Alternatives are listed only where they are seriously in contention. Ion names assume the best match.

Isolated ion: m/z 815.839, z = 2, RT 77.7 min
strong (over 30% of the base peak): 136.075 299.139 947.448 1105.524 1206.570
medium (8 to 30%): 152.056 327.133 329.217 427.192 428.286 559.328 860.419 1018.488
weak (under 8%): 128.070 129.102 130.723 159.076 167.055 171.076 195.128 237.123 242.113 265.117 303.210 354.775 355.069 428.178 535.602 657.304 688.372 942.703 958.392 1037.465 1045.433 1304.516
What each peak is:
129.102 → y1-H2O
136.075 → imm Y
159.076 → internal SA
237.123 → internal YT-CO
265.117 → internal YT
299.139 → a2
327.133 → b2
329.217 → y3-H3PO4
427.192 → y3
428.178 → b3
428.286 → y4-H3PO4
559.328 → y5-H3PO4
657.304 → y5
688.372 → y6-H3PO4
860.419 → y8-H3PO4
947.448 → y9-H3PO4
958.392 → y8
1018.488 → y10-H3PO4
1045.433 → y9
1105.524 → y11-H3PO4
1206.570 → y12-H3PO4
Candidates:
* YYTSASGDEMVS[Phospho]LK	almost certain, 99%
Elemental formula: C67H104N15O28PS | Theoretical neutral mass: 1629.6634 Da | Intensity explained: 86% | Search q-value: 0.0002 | Protein: Heat shock protein HSP 90-alpha (HSP90AA1, P07900) | Taxon: Homo sapiens | Order not shown by the fragments: S4-A5, G7-E9, M10-V11, S12-K14

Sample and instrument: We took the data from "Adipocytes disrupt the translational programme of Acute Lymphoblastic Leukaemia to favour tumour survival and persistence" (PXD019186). Material from Homo sapiens was analysed. Experimental condition: strain: Nalm-6; material: leukaemia cells isolated from co-culture; health: acute lymphoblastic leukaemia; medium: RPMI 1640 with 10% FBS; extract: phosphopeptides (TiO2 enrichment). Proteins were cut into peptides with trypsin. The instrument was Q Exactive.